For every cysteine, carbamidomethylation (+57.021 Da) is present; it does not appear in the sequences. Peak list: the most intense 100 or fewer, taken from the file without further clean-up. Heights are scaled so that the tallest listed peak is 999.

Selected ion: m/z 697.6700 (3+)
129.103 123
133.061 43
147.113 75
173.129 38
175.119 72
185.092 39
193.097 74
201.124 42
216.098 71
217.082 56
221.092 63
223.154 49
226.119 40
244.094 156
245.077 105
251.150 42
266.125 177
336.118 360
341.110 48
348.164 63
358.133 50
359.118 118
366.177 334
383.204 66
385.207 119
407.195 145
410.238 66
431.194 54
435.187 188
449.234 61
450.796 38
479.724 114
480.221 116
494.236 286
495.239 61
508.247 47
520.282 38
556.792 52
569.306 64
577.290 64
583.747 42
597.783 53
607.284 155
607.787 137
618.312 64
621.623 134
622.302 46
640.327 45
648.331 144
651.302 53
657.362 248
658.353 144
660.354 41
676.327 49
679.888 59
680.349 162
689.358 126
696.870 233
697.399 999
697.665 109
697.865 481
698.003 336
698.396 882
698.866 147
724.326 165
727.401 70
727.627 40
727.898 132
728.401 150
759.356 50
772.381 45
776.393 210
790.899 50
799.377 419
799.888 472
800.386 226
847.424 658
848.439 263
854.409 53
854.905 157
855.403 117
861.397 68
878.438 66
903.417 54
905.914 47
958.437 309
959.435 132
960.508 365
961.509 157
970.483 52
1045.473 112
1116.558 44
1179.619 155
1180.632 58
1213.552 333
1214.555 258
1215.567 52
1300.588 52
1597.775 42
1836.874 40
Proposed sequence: DLHQPSLSPASPHSQ[Deamidated]GFER 99%
Formula: C90H135N27O31
Mass error: +3.1 ppm
Explained intensity: 28%
From protein: Oxysterol-binding protein-related protein 8 (OSBPL8, Q9BZF1)
Organism: Homo sapiens
Residues the ladder does not order: D1-H3, P5-L7, P9-A10, S14-Q15, F17-E18
Peak assignments:
| m/z | ion |
|---|---|
| 175.119 | y1 |
| 201.124 | a2 |
| 226.119 | y3++ |
| 348.164 | b3-H2O |
| 366.177 | b3 |
| 385.207 | internal PSLS |
| 431.194 | y7++ |
| 479.724 | y8++ |
| 480.221 | y8++ iso1 |
| 494.236 | b4 |
| 495.239 | b4 iso1 |
| 508.247 | y4 |
| 607.284 | y11++ |
| 607.787 | y11++ iso1 |
| 697.665 | p+++ |
| 724.326 | y6 |
| 799.377 | y15++ |
| 854.409 | y16-H2O++ |
| 854.905 | y16-NH3++ |
| 855.403 | y16-NH3++ iso1 |
| 861.397 | y7 |
| 878.438 | b8 |
| 958.437 | y8 |
| 959.435 | y8 iso1 |
| 1045.473 | y9 |
| 1213.552 | y11 |
| 1214.555 | y11 iso1 |
| 1215.567 | y11 iso2 |
| 1300.588 | y12 |
| 1597.775 | y15 |

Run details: The sample was sourced from Homo sapiens. Peptides were generated by digestion with trypsin. Peptide fragmentation: HCD.